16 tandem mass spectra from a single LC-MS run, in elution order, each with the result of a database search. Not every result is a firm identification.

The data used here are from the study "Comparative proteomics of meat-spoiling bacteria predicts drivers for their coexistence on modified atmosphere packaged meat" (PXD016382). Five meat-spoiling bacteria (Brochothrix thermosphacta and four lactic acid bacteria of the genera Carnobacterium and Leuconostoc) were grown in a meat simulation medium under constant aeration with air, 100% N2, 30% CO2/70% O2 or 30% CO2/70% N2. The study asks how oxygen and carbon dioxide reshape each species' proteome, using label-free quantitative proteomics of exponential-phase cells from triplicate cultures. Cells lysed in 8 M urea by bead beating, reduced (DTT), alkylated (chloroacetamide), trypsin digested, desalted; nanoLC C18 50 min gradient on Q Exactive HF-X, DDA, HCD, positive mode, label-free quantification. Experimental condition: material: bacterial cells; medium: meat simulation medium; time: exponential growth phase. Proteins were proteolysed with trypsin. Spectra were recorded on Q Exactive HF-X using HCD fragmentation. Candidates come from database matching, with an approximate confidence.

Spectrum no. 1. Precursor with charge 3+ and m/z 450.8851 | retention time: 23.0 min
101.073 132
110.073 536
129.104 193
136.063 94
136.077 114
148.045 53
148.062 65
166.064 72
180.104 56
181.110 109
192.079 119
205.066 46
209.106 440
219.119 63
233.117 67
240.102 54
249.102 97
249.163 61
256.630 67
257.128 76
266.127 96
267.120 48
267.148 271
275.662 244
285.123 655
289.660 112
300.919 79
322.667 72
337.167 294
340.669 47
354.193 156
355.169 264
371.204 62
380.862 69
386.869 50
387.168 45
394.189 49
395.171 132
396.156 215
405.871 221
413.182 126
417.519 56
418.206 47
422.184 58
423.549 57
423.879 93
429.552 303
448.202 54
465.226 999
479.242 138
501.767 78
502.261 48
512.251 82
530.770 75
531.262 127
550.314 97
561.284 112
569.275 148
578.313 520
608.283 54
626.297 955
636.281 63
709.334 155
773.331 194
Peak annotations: y1 = 148.062 | y2 = 285.123 | y3 = 413.182 | y4 = 512.251 | y4^2+ = 256.630 | y5 = 569.275 | y6 = 626.297 | y7 = 773.331 | y7^2+ = 387.168 | b2 = 209.106 | b3 = 337.167 | b4 = 465.226 | b4^2+ = 233.117 | b5 = 578.313 | b5^2+ = 289.660 | y3-H2O = 395.171 | y3-NH3 = 396.156 | y6-H2O = 608.283 | y7-CH4SO = 709.334 | y7-CH4SO^2+ = 355.169 | b4-NH3 = 448.202 | b5-NH3 = 561.284 | a2 = 181.110 | a5 = 550.314 | p-CH4SO^3+ = 429.552 | int(M[Oxidation]G) = 205.066 | int(QQ) = 257.128 | int(HQ) = 266.127 | int(HQQ) = 394.189 | immonium Q = 101.073 | immonium H = 110.073
Assignment: AHQQLM[Oxidation]GGVQHE
Est. probability: 99%
Error: +13.9 ppm

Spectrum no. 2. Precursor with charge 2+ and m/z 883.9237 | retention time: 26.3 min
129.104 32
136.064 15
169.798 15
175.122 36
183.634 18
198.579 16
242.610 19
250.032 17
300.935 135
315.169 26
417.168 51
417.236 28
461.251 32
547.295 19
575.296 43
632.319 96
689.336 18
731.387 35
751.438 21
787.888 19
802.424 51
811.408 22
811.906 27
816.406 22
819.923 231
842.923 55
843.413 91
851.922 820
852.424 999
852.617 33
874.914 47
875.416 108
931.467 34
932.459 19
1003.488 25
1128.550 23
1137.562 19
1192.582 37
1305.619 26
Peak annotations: y1 = 175.122 | y4 = 461.251 | y6 = 632.319 | y7 = 731.387 | y8 = 802.424 | y9 = 931.467 | b3 = 315.169 | b5 = 575.296 | b6 = 689.336 | y11-CH4SO = 1128.550 | a5 = 547.295 | p-CH4SO^2+ = 851.922 | p-H2O^2+ = 874.914 | p-CH4SO^2+ M+1 = 852.424
Assignment: KGEM[Oxidation]INM[Oxidation]EAVGNGQTR
Est. probability: 90%
Error: +13.6 ppm
Protein match: Large ribosomal subunit assembly factor BipA (typA, A0AB35FWT7)
Location: 427-442

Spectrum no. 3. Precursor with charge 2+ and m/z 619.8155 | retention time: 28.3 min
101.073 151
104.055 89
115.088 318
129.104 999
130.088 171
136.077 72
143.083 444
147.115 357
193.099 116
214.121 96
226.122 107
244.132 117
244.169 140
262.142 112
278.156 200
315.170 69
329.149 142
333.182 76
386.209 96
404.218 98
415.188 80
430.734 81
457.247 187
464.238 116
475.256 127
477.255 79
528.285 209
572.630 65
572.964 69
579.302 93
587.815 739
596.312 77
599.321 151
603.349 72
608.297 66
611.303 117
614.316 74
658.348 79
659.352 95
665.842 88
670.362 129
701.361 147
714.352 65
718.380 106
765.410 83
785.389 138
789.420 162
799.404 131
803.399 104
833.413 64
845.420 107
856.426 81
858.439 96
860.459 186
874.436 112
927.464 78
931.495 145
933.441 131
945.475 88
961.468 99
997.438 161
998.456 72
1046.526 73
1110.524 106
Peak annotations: y1 = 147.115 | y2 = 278.156 | y4 = 477.255 | y5 = 608.297 | y8 = 997.438 | y9 = 1110.524 | b7 = 833.413 | b8 = 961.468 | y1-H2O = 129.104 | y1-NH3 = 130.088 | y8-CH4SO = 933.441 | y9-CH4SO = 1046.526 | p-CH4SO^2+ = 587.815 | p-NH3^2+ = 611.303 | immonium Q = 101.073 | immonium M = 104.055
Assignment: KLNQM[Oxidation]MAQMK
Est. probability: 95%
Lower-ranked matches: KLNQMM[Oxidation]AQMK, 5%
The doubt is over which residue is modified.
Error: +14.8 ppm

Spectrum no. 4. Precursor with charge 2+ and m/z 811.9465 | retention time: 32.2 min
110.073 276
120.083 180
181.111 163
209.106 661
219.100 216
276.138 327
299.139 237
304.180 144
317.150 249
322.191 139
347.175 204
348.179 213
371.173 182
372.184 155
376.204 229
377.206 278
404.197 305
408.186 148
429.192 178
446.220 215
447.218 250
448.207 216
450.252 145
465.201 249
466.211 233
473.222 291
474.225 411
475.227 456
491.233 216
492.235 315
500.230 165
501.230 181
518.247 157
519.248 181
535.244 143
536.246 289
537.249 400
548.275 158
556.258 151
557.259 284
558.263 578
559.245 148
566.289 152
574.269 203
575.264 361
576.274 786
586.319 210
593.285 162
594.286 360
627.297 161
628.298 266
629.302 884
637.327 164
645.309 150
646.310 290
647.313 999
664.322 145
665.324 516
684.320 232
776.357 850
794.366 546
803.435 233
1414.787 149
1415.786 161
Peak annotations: y12 = 1414.787 | b2 = 209.106 | b3 = 322.191 | b4 = 450.252 | y3-NH3 = 372.184 | b3-H2O = 304.180 | a2 = 181.111 | p-NH3^2+ = 803.435 | immonium H = 110.073 | y12 M+1 = 1415.786
Assignment: HALQTQLQQSVNQK
Est. probability: 60%

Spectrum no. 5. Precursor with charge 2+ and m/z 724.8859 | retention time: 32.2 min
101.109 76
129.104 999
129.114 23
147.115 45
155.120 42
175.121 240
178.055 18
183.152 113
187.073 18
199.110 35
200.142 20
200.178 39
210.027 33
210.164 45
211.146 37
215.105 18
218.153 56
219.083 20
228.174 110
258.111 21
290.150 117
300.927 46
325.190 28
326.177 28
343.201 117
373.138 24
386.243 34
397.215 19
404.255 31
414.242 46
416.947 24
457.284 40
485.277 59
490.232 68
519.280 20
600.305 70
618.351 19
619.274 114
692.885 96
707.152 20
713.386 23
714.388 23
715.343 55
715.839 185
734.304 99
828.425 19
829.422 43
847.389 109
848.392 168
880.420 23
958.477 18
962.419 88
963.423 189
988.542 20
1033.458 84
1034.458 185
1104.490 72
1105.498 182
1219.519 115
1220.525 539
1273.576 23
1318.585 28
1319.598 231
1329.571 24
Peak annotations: y1 = 147.115 | y2 = 218.153 | y4 = 404.255 | y5 = 519.280 | y6 = 618.351 | y9 = 988.542 | b2 = 219.083 | y1-H2O = 129.104 | y2-H2O = 200.142 | y4-H2O = 386.243 | p-CH4SO^2+ = 692.885 | immonium K = 101.109
Assignment: M[Oxidation]ANKQELVDSVAK
Est. probability: 90%
Error: +16.0 ppm
Protein match: DNA-binding protein HU (KII88_07705, A0AB35G0M5)
Location: 1-13
Apparently also in the isolation window: KVDAADIDEAEDR, charge 2, m/z 723.85; its peaks: y1 = 175.121 | b2 = 228.174 | y2 = 290.150 | b3 = 343.201 | b4 = 414.242 | b5 = 485.277 | y4 = 490.232 | b6 = 600.305 | y5 = 619.274 | b7 = 713.386 | y6 = 734.304 | b8 = 828.425 | y7 = 847.389 | y8 = 962.419 | y9 = 1033.458 | y10 = 1104.490 | y11 = 1219.519 | y12 = 1318.585

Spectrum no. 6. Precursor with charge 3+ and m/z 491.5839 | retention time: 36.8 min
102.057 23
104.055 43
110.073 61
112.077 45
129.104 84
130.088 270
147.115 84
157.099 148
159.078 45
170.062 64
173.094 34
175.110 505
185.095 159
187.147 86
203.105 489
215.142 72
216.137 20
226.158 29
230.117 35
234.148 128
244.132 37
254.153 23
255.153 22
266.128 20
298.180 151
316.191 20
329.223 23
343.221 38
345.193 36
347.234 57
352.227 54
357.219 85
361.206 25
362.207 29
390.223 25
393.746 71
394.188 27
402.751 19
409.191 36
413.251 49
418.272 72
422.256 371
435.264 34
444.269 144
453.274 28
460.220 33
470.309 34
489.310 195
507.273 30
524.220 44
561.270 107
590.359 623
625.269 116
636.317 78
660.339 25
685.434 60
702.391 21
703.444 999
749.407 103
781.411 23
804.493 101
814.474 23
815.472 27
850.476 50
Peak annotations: y3 = 409.191 | y4 = 524.220 | y5 = 625.269 | b3 = 266.128 | b4 = 394.188 | b5 = 507.273 | b6 = 636.317 | b7 = 749.407 | y3-CH4SO = 345.193 | y4-CH4SO = 460.220 | y5-CH4SO = 561.270 | y6-CH4SO = 660.339 | immonium E = 102.057 | immonium M = 104.055 | immonium H = 110.073
Assignment: GAHQLELVTDSM[Oxidation]R
Est. probability: 90%
Error: +14.2 ppm

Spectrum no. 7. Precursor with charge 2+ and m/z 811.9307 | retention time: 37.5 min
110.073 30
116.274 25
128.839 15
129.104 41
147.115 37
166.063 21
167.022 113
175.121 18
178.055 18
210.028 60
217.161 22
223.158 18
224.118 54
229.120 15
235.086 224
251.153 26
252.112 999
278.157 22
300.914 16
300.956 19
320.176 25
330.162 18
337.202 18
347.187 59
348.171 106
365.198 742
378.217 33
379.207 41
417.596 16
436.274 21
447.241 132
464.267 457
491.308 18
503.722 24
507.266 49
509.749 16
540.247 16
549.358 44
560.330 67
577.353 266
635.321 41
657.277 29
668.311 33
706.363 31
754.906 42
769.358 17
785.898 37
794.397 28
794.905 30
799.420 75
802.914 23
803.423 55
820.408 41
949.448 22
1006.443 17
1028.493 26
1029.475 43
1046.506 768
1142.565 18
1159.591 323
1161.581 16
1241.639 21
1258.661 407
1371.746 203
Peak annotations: y1 = 147.115 | y2 = 278.157 | y3 = 379.207 | y4 = 507.266 | y5 = 635.321 | y6 = 706.363 | y7 = 820.408 | y8 = 949.448 | y9 = 1046.506 | y10 = 1159.591 | y11 = 1258.661 | y12 = 1371.746 | y13^2+ = 754.906 | b2 = 252.112 | b3 = 365.198 | b4 = 464.267 | b5 = 577.353 | y1-H2O = 129.104 | y9-H2O = 1028.493 | y9-NH3 = 1029.475 | y10-NH3 = 1142.565 | y11-NH3 = 1241.639 | b2-NH3 = 235.086 | b3-H2O = 347.187 | b3-NH3 = 348.171 | b4-NH3 = 447.241 | b5-NH3 = 560.330 | a2 = 224.118 | a3 = 337.202 | a4 = 436.274 | a5 = 549.358 | p-NH3^2+ = 803.423 | int(HI-CO) = 223.158 | int(HI) = 251.153 | int(PENAQ) = 540.247 | int(PENAQQ) = 668.311 | immonium H = 110.073
Assignment: NHIVLPENAQQTMK
Est. probability: 99%
Error: +13.7 ppm

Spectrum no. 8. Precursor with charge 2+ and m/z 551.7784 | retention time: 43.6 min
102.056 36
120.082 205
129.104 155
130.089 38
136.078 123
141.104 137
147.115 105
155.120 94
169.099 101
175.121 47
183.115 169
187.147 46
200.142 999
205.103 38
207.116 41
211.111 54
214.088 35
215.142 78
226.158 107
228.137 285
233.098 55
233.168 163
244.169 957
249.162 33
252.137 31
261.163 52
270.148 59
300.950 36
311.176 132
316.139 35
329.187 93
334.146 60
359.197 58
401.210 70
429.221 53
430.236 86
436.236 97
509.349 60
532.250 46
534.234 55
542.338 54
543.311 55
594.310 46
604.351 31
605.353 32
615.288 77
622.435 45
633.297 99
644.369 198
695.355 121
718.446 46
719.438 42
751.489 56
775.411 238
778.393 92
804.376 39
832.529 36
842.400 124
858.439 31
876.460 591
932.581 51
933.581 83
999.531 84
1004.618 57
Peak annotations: y1 = 175.121 | y5 = 594.310 | y6 = 695.355 | b2 = 261.163 | a2 = 233.168 | immonium F = 120.082
Assignment: LFM[Oxidation]TNAFSR
Est. probability: 90%
Error: +13.2 ppm

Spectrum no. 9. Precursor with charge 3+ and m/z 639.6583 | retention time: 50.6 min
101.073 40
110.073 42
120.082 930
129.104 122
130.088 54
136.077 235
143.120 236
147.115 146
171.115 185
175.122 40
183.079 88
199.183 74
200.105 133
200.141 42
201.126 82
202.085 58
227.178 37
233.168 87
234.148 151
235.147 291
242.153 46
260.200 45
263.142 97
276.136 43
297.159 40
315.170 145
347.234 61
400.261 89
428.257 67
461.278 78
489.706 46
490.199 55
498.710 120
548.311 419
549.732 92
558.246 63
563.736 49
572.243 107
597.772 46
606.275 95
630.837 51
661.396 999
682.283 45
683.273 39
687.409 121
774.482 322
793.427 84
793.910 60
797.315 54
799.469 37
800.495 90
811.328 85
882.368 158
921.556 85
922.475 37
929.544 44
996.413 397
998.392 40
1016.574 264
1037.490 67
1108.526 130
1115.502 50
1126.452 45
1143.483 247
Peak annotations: y1 = 147.115 | y2 = 234.148 | y3 = 347.234 | y4 = 461.278 | y5 = 548.311 | y6 = 661.396 | y7 = 774.482 | y8 = 921.556 | b2 = 200.105 | b6 = 682.283 | b7 = 811.328 | b8 = 882.368 | b9 = 996.413 | b9^2+ = 498.710 | b10 = 1143.483 | b10^2+ = 572.243 | y1-H2O = 129.104 | y1-NH3 = 130.088 | b2-NH3 = 183.079 | b9-H2O^2+ = 489.706 | b9-NH3^2+ = 490.199 | b10-NH3 = 1126.452 | b10-NH3^2+ = 563.736 | int(IL-CO) = 199.183 | int(LS) = 201.126 | int(SN) = 202.085 | int(IL) = 227.178 | int(LSN-H2O) = 297.159 | int(LSN) = 315.170 | int(ILSN) = 428.257 | immonium Q = 101.073 | immonium H = 110.073 | immonium F = 120.082
Assignment: AQTEHDEANFILSNISK
Est. probability: 99%
Error: +13.3 ppm
Protein match: ATP-dependent DNA helicase (pcrA, A0AB35FZY1)
Location: 325-341
Apparently also in the isolation window: VYSELAQEVLK, charge 2, m/z 639.86; its peaks: y2 = 260.200 | b2 = 263.142 | y6 = 687.409 | y7 = 800.495 | y8 = 929.544 | y9 = 1016.574

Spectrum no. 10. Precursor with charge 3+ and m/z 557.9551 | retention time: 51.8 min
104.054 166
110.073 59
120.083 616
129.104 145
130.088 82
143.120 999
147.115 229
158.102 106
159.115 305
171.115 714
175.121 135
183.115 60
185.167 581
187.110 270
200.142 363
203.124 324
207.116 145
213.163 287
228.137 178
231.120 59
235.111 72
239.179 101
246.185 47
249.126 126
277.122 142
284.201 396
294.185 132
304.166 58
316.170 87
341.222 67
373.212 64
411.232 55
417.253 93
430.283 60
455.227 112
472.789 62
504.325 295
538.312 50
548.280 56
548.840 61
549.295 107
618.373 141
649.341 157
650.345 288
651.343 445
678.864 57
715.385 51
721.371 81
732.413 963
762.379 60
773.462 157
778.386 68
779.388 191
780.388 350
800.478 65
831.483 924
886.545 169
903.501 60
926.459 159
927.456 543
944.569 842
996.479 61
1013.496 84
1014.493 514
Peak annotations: y1 = 147.115 | y3 = 373.212 | y3^2+ = 187.110 | y12^2+ = 721.371 | b2 = 231.120 | y1-H2O = 129.104 | y1-NH3 = 130.088 | a2 = 203.124 | immonium M = 104.054 | immonium H = 110.073
Assignment: MVLDVHLM[Oxidation]VMNPEK
Est. probability: 40%
Lower-ranked matches: MVLDVHLMVM[Oxidation]NPEK, 20%
The doubt is over which residue is modified.
Apparently also in the isolation window: AVIVNNPLFK, charge 2, m/z 557.84; its peaks: b2 = 171.115 | b3 = 284.201 | y2 = 294.185 | y4 = 504.325 | y5 = 618.373 | y6 = 732.413 | y7 = 831.483 | y8 = 944.569

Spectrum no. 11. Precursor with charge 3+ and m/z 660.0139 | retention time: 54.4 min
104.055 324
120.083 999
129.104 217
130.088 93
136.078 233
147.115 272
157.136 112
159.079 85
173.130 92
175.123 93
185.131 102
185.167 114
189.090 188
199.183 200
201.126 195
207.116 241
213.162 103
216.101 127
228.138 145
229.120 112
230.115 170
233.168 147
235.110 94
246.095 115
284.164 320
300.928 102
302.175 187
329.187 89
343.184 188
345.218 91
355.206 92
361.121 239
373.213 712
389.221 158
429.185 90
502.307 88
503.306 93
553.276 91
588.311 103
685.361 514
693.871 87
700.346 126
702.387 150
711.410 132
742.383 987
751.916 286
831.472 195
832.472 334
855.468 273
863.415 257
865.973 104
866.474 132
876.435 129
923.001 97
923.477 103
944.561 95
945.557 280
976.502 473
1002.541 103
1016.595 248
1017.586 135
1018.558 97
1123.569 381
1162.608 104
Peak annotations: y1 = 147.115 | y3 = 373.213 | y5 = 588.311 | y6 = 685.361 | y6^2+ = 343.184 | y7 = 742.383 | y8 = 855.468 | y9 = 1002.541 | b2 = 216.101 | b3 = 329.187 | b5 = 553.276 | b6 = 700.346 | b7 = 863.415 | b8 = 976.502 | b9 = 1123.569 | y1-H2O = 129.104 | y1-NH3 = 130.088 | y3-H2O = 355.206 | int(LS-CO) = 173.130 | int(LS) = 201.126 | immonium F = 120.083 | immonium Y = 136.078
Assignment: SQLSHFYLFIGPSQPEK
Est. probability: 99%
Error: +10.2 ppm
Apparently also in the isolation window: TSLAIDTILNQK, charge 2, m/z 658.88; its peaks: b2 = 189.090 | b3 = 302.175 | y3 = 389.221 | y4 = 502.307 | y7 = 831.472

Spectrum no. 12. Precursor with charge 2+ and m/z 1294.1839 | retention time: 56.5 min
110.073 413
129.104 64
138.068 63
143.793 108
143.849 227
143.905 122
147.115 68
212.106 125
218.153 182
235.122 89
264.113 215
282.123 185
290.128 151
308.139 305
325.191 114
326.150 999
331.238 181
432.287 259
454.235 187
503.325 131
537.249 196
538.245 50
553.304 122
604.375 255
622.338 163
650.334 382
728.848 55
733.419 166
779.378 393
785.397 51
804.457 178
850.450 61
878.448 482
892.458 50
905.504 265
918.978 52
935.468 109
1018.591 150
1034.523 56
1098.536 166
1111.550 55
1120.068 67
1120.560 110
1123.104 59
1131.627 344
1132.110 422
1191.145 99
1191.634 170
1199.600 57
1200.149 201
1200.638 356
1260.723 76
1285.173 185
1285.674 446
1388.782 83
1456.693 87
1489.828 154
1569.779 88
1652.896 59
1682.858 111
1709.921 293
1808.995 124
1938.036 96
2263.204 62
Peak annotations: y1 = 147.115 | y2 = 218.153 | y3 = 331.238 | y4 = 432.287 | y5 = 503.325 | y6 = 604.375 | y7 = 733.419 | y8 = 804.457 | y9 = 905.504 | y10 = 1018.591 | y12 = 1260.723 | y13 = 1388.782 | y14 = 1489.828 | y15 = 1652.896 | y16 = 1709.921 | y17 = 1808.995 | y18 = 1938.036 | y22^2+ = 1200.149 | b3 = 326.150 | b5 = 537.249 | b6 = 650.334 | b7 = 779.378 | b8 = 878.448 | b9 = 935.468 | b10 = 1098.536 | b13 = 1456.693 | b13^2+ = 728.848 | b14 = 1569.779 | b14^2+ = 785.397 | b15 = 1682.858 | b16^2+ = 892.458 | y1-H2O = 129.104 | y21-NH3^2+ = 1123.104 | y22-H2O^2+ = 1191.145 | y22-NH3^2+ = 1191.634 | b3-H2O = 308.139 | b17-H2O^2+ = 918.978 | b21-H2O^2+ = 1120.068 | b21-NH3^2+ = 1120.560 | a6 = 622.338 | a8 = 850.450 | p-H2O^2+ = 1285.173 | p-NH3^2+ = 1285.674 | int(PN) = 212.106 | int(HP) = 235.122 | int(PNI) = 325.191 | int(PNIE) = 454.235 | int(PNIEV) = 553.304 | immonium H = 110.073
Assignment: STHPNIEVGYTQELLTAETATLAK
Est. probability: 99%
Error: +13.7 ppm
Protein match: D-2-hydroxyacid dehydrogenase (KII88_01700, A0AB35FX83)
Location: 21-44

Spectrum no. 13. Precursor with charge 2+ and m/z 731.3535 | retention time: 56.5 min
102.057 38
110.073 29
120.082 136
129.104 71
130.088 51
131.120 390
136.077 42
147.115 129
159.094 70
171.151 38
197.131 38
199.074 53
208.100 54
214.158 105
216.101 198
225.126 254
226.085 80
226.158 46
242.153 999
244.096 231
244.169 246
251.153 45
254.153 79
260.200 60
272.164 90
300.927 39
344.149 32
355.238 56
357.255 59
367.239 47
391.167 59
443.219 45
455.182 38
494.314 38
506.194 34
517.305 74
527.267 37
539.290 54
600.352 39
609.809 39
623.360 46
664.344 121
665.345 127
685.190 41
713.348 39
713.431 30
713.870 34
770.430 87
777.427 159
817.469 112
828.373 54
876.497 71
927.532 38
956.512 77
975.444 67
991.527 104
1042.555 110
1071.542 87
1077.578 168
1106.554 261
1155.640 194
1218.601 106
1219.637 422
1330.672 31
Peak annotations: y1 = 147.115 | y2 = 244.169 | y3 = 357.255 | y4 = 494.314 | y5 = 623.360 | y6 = 770.430 | y7 = 956.512 | y8 = 1071.542 | y9 = 1218.601 | y9^2+ = 609.809 | b2 = 244.096 | b3 = 391.167 | b4 = 506.194 | y1-H2O = 129.104 | y1-NH3 = 130.088 | y2-H2O = 226.158 | y8-H2O^2+ = 527.267 | b2-H2O = 226.085 | a2 = 216.101 | immonium E = 102.057 | immonium H = 110.073 | immonium F = 120.082 | immonium W = 159.094
Assignment: NEFDWFEHLPK
Est. probability: 99%
Error: +13.7 ppm
Apparently also in the isolation window: LQIDDVLM[Oxidation]QELK, charge 2, m/z 730.89; its peaks: b2 = 242.153 | y2 = 260.200 | b3 = 355.238 | y4 = 517.305 | y5 = 664.344 | y6 = 777.427 | y7 = 876.497 | y8 = 991.527 | y9 = 1106.554 | y10 = 1219.637

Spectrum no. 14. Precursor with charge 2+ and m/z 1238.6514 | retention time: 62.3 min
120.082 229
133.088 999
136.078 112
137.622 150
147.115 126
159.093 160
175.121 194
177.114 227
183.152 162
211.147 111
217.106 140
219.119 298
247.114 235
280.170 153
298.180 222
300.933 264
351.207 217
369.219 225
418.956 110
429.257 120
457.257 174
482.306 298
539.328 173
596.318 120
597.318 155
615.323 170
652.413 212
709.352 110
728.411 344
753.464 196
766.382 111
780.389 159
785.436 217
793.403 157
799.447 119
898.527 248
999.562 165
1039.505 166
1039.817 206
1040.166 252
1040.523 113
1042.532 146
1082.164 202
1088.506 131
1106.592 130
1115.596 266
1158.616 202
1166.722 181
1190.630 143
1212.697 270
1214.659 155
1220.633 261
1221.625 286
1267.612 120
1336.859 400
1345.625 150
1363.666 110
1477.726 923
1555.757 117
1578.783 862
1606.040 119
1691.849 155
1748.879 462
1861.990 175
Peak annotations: y1 = 147.115 | y7 = 793.403 | y13 = 1477.726 | y14 = 1578.783 | y15 = 1691.849 | y16 = 1748.879 | y17 = 1861.990 | y21^2+ = 1115.596 | b2 = 247.114 | b4 = 457.257 | b6 = 615.323 | b7 = 728.411 | b8 = 785.436 | b9 = 898.527 | b10 = 999.562 | y12-NH3 = 1363.666 | y21-H2O^2+ = 1106.592 | b3-CH4SO = 280.170 | b6-H2O = 597.318 | a2 = 219.119 | a4 = 429.257 | int(PLS) = 298.180 | int(PLSA) = 369.219 | int(PLSAL) = 482.306 | int(PLSALG) = 539.328
Assignment: M[Oxidation]VPLSALGITPIEMDVTDETSIK
Est. probability: 90%
Error: +15.9 ppm
Protein match: Oxidoreductase (KII88_00475, A0AB35FXA2)
Location: 41-63

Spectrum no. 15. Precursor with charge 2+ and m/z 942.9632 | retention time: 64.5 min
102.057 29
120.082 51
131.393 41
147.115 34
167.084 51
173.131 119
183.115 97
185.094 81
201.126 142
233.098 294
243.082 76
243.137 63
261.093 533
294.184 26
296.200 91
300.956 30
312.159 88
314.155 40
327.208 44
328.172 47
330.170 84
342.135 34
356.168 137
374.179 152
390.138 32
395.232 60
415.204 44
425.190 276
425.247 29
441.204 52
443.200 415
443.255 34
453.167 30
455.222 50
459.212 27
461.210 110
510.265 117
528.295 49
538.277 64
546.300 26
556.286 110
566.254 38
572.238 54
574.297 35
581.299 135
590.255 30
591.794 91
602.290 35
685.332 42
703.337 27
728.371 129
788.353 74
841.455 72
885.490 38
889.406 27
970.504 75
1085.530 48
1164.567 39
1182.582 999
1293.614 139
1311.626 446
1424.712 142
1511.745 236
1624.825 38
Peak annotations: y1 = 147.115 | y2 = 294.184 | y3 = 395.232 | y4 = 510.265 | y5 = 581.299 | y6 = 728.371 | y7 = 841.455 | y8 = 970.504 | y9 = 1085.530 | y10 = 1182.582 | y10^2+ = 591.794 | y11 = 1311.626 | y12 = 1424.712 | y13 = 1511.745 | y14 = 1624.825 | b2 = 261.093 | b3 = 374.179 | b4 = 461.210 | b5 = 574.297 | b6 = 703.337 | y10-H2O = 1164.567 | y11-H2O = 1293.614 | b2-H2O = 243.082 | b3-H2O = 356.168 | b4-H2O = 443.200 | b5-H2O = 556.286 | b6-H2O = 685.332 | a1 = 102.057 | a2 = 233.098 | a5 = 546.300 | int(LS-CO) = 173.131 | int(LS-H2O) = 183.115 | int(LS) = 201.126 | int(IE) = 243.137 | int(SIE-H2O) = 312.159 | int(SIE) = 330.170 | int(EPD) = 342.135 | int(LSIE) = 443.255 | int(IEPD) = 455.222 | int(PDELF) = 602.290 | immonium F = 120.082
Assignment: EMLSIEPDELFADTFK
Est. probability: 99%
Error: +13.6 ppm
Protein match: HD domain-containing protein (KII88_07120, A0AB35G0I7)
Location: 418-433

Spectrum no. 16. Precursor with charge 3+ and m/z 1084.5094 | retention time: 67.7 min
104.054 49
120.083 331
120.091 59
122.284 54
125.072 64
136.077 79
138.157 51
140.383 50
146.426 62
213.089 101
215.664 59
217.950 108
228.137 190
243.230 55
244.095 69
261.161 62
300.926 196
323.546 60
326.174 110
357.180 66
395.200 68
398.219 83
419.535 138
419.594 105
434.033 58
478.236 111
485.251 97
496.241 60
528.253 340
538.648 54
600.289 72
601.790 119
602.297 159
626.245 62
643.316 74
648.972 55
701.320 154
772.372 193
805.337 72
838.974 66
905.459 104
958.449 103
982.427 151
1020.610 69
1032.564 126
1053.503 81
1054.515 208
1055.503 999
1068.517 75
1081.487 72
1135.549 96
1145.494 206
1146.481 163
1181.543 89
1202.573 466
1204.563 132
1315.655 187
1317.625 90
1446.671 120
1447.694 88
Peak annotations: y3 = 261.161 | y4 = 398.219 | y5 = 485.251 | y7 = 701.320 | y8 = 772.372 | y9 = 958.449 | y10 = 1055.503 | y10^2+ = 528.253 | y11 = 1202.573 | y11^2+ = 601.790 | y12 = 1315.655 | y20^2+ = 1135.549 | b2 = 228.137 | b3 = 357.180 | b8 = 982.427 | b9 = 1145.494 | b9-CH4SO = 1081.487 | int(PD) = 213.089 | int(NE) = 244.095 | int(PDL) = 326.174 | immonium M = 104.054 | immonium F = 120.083 | immonium Y = 136.077 | y11^2+ M+1 = 602.297
Assignment: INESDM[Oxidation]YLYPDLSTFMIFPWATDSHGGK
Est. probability: 90%
Error: +13.4 ppm
Protein match: Glutamine synthetase (glnA, A0AB35FXQ4)
Location: 65-92